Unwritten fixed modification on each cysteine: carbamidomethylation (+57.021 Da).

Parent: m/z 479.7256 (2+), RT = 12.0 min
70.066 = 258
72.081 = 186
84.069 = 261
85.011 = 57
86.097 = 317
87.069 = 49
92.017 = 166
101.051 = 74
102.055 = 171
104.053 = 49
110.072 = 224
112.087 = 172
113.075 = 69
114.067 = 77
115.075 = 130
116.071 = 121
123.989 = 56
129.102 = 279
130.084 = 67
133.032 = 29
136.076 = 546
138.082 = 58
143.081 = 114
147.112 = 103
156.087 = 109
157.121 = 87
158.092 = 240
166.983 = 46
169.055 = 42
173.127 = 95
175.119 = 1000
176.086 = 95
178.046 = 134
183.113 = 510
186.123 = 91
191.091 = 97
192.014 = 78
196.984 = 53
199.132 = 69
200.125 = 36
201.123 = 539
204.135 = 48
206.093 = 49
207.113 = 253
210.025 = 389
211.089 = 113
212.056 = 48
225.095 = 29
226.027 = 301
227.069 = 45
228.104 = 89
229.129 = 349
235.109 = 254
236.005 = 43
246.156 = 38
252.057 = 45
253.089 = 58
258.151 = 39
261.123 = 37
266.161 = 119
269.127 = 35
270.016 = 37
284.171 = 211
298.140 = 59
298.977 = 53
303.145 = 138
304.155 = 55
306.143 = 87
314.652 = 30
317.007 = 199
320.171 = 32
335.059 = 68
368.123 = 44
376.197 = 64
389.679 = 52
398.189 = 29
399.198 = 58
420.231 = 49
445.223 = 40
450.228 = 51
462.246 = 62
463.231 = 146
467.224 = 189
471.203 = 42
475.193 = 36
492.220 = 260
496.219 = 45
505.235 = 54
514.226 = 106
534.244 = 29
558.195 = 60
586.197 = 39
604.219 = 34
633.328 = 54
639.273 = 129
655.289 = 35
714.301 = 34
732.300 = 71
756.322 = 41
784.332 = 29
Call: YRGDYER (90%)
Modified residues: none
Monoisotopic mass: 957.4304 Da
Precursor error: +6.5 ppm
Share of listed intensity explained: 25%
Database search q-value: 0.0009
Matched peaks:
mz,ion
175.119,y(1)
467.224,y(3)
639.273,y(5)
398.189,y(6)²⁺
320.171,b(2)
492.220,b(4)
655.289,b(5)
784.332,b(6)
158.092,y(1)-NH3
389.679,y(6)-NH3²⁺
303.145,b(2)-NH3
475.193,b(4)-NH3
471.203,parent-NH3²⁺
102.055,imm E
112.087,imm R-NH3
136.076,imm Y

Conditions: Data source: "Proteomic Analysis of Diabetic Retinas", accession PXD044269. Origin (species): Mus musculus. Sample details: strain: C57BL/6J; material: retina; extract: global proteome (no glycan enrichment). Peptides were produced with trypsin as the protease. Acquisition instrument: LTQ Orbitrap Velos.